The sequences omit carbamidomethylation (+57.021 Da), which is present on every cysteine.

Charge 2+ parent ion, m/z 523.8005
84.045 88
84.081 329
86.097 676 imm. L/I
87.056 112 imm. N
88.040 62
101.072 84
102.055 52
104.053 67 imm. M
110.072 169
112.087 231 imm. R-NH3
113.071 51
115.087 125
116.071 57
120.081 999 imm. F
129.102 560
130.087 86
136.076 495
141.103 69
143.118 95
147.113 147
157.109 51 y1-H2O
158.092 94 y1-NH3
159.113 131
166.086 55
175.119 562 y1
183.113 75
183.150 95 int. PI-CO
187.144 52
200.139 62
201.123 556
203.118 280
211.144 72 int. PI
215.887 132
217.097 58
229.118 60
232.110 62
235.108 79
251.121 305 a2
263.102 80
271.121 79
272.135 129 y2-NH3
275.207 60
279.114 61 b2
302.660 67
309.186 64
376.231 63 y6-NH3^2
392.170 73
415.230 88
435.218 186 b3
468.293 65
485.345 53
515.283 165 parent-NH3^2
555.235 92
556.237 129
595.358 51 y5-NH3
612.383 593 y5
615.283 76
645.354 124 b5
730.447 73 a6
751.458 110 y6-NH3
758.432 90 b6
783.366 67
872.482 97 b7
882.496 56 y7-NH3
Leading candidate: FMRPIINR
ID confidence: 99%
Mods: none | Chemical formula: C47H79N15O10S | Explained intensity: 50% | Bonds covered: 5 of 7 | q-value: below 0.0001 | Protein's organism: Echinococcus multilocularis | Observed mass: 1045.586 Da | Residues whose order the peaks leave open: F1-M2, P4-I5

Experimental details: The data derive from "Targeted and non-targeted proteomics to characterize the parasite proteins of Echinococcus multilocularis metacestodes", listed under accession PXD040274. The sample analysed here came from Echinococcus multilocularis. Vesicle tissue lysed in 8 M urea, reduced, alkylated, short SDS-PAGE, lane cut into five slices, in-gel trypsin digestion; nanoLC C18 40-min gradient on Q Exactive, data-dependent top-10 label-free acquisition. Sample conditions: material: metacestode vesicle tissue; method: nanoLC C18, Q Exactive, data-dependent label-free. Protease for the digest: trypsin. Fragmentation was done with HCD.